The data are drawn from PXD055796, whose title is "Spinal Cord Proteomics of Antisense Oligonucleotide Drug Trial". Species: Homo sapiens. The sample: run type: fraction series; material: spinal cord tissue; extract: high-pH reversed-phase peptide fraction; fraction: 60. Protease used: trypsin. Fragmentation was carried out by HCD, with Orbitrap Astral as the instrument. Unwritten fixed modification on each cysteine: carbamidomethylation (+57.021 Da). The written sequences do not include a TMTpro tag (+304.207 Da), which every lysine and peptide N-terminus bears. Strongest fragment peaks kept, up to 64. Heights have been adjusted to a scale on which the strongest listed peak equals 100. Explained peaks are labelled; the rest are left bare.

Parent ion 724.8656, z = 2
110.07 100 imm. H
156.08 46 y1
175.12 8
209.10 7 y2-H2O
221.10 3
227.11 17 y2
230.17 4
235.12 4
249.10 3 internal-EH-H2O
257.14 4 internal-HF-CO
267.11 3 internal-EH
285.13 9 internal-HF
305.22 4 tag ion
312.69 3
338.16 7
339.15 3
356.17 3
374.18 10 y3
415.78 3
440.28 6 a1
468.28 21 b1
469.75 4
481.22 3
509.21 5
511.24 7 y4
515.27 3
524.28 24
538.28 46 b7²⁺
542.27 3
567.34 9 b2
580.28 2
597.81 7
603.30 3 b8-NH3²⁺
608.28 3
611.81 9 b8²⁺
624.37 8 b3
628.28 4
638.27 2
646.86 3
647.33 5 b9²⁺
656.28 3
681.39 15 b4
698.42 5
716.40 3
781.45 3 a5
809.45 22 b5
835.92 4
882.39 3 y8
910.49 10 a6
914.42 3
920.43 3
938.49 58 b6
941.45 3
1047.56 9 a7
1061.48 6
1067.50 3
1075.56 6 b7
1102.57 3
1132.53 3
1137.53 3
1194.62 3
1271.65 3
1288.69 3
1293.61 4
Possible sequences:
1. YVGGQEHFAH (firm)
Modifications: only the fixed ones; Elemental formula: C60[13C]7H94N16[15N]2O18; Theoretical neutral mass: 1447.7169 Da; Precursor mass error: -0.2 ppm; Explained intensity: 74%; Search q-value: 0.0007; Protein: Alpha-1-acid glycoprotein 1 (ORM1, P02763); Location: 109-118; Neutral mass: 1447.717 Da; Stretches of unproven order: none